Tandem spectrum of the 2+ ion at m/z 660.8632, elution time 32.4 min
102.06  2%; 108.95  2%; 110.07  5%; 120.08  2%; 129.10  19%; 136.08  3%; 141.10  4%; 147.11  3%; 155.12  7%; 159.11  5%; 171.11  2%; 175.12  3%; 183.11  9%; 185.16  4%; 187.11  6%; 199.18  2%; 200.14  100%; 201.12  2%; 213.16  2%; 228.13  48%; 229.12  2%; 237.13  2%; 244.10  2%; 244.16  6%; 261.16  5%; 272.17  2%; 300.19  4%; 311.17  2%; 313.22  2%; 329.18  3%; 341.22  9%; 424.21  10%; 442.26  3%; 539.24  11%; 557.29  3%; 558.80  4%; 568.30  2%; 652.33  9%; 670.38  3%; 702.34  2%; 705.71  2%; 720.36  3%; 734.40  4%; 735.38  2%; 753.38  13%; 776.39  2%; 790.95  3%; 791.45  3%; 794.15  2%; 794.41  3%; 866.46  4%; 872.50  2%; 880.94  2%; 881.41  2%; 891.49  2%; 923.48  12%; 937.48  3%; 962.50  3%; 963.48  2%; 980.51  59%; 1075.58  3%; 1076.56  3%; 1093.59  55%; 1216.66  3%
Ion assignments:
- 129.10: y1-H2O
- 136.08: immonium Y
- 147.11: y1
- 171.11: internal IG
- 200.14: a2
- 201.12: internal LD-CO
- 228.13: b2
- 229.12: internal LD
- 261.16: y2
- 313.22: a3
- 341.22: b3
- 539.24: y4
- 652.33: y5
- 753.38: y6
- 866.46: y7
- 923.48: y8
- 962.50: y9-H2O
- 963.48: y9-NH3
- 980.51: y9
- 1075.58: y10-H2O
- 1076.56: y10-NH3
- 1093.59: y10
Call: NIIGGLTLDYNK (very strong, 99%)
Formula: C59H97N15O19 | Intensity explained: 73% | Backbone bonds with an ion: 9 of 11 | Protein match: ATP synthase gamma chain (atpG, B2UNX5) | Position in protein: 258-269 | Observed mass: 1319.712 Da

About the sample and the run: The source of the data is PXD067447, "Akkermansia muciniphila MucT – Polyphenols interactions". The sample is from Akkermansia muciniphila ATCC BAA-835. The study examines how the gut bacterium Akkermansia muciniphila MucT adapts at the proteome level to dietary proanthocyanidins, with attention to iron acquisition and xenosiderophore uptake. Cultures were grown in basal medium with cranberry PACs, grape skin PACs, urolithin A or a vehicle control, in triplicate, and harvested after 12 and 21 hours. Conditions of this sample: strain: MucT (ATCC BAA-835); material: cells; medium: basal medium; treatment: vehicle control; time: 12 h. Peptides were produced with trypsin as the protease. Mass spectrometer: Orbitrap Exploris 480. Fragmentation method: HCD.